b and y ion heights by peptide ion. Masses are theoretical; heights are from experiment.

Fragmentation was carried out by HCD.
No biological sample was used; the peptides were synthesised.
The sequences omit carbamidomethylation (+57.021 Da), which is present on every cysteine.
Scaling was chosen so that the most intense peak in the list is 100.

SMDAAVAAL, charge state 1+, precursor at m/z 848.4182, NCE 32
• 132.102 → 3 [y1]
• 203.139 → 12 [y2]
• 219.080 → 14 [b2]
• 334.107 → 57 [b3]
• 373.245 → 4 [y4]
• 405.144 → 49 [b4]
• 476.181 → 100 [b5]
• 575.249 → 29 [b6]
• 646.286 → 21 [b7]
• 717.324 → 4 [b8]

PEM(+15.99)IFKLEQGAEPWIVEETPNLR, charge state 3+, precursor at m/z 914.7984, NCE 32
• 227.103 → 14 [b2]
• 374.138 → 27 [b3]
• 487.222 → 12 [b4]
• 499.299 → 18 [y4]
• 600.346 → 35 [y5]
• 634.291 → 14 [b5]
• 677.362 → 20 [y11(2+)]
• 695.340 → 8 [b12(2+)]
• 729.389 → 27 [y6]
• 743.866 → 14 [b13(2+)]
• 762.385 → 8 [b6]
• 858.432 → 88 [y7]
• 875.470 → 9 [b7]
• 957.500 → 100 [y8]
• 1004.512 → 9 [b8]
• 1070.584 → 55 [y9]
• 1256.663 → 20 [y10]
• 1258.646 → 11 [y21(2+)]
• 1353.716 → 58 [y11]
• 1389.672 → 28 [b12]

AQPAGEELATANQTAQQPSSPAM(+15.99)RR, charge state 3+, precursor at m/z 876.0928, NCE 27
• 200.103 → 29 [b2]
• 459.235 → 3 [y8(2+)]
• 622.812 → 1 [y11(2+)]
• 683.299 → 1 [b7]
• 794.386 → 3 [y14(2+)]
• 829.905 → 9 [y15(2+)]
• 880.429 → 15 [y16(2+)]
• 915.947 → 25 [y17(2+)]
• 917.462 → 3 [y8]
• 972.489 → 19 [y18(2+)]
• 1037.011 → 18 [y19(2+)]
• 1101.532 → 4 [y20(2+)]
• 1130.043 → 29 [y21(2+)]
• 1165.561 → 12 [y22(2+)]
• 1214.088 → 100 [y23(2+)]